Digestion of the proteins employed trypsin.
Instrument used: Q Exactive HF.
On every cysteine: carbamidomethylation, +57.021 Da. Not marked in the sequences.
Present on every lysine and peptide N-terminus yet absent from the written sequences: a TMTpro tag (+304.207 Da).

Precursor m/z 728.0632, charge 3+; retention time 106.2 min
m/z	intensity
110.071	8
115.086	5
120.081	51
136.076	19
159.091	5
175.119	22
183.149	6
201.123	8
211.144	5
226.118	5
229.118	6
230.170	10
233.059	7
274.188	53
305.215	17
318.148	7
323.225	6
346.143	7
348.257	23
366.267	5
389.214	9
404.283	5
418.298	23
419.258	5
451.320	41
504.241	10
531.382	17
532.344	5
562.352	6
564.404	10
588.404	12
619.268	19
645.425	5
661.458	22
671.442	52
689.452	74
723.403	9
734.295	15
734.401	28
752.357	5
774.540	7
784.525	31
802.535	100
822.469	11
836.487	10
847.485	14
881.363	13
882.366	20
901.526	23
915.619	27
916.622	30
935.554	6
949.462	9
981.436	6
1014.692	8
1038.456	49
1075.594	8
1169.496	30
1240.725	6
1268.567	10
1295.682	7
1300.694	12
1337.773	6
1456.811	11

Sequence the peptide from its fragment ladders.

Given a precursor m/z of 728.0632 and a charge of 3+, the neutral mass equals 2181.168 Da.

y ladder, starting at 19.018 for water plus a proton, read from the C-terminus:
y1 175.119: +156.101 = R
y2 274.188: +99.069 = V
y3 389.214: +115.026 = D
y4 504.241: +115.027 = D
y5 619.268: +115.027 = D
y6 734.295: +115.027 = D
y7 881.363: +147.068 = F
Spacing between the final y ion and MH+: 1300.81 = an unread stretch

With a proton (1.007) as the starting point, the b ladder from the N-terminus reads:
b1 418.298: +417.291 = L/I with the terminal +304.21
b2 531.382: +113.084 = L/I
b3 588.404: +57.022 = G
b4 689.452: +101.048 = T
b5 802.535: +113.083 = L/I
b6 915.619: +113.084 = L/I
b7 1014.692: +99.073 = V

Joining the ladders at b 1014.692 and y 881.363: 287.13 = maybe M + R, or T + W; order not shown

What the steps support is LLGTLLV{287.13}FDDDDVR; they leave the rest open. L is written for L/I.

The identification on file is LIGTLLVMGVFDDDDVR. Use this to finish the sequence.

The gap of 287.13 is MGV, calculated 287.130.
Total: 2181.168 Da calculated, 2181.168 Da from the precursor.

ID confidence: 0.99
Peak assignments:
F immonium 120.08
y1 175.12
y2 274.19
intact tag 305.22
y3 389.21
b1 418.30
y4 504.24
b2 531.38
b3 588.40
y5 619.27
a4 661.46
b4-18 671.44
b4 689.45
y6 734.30
a5 774.54
b5-18 784.53
b5 802.54
y7 881.36
b6 915.62
b6 iso1 916.62
b7 1014.69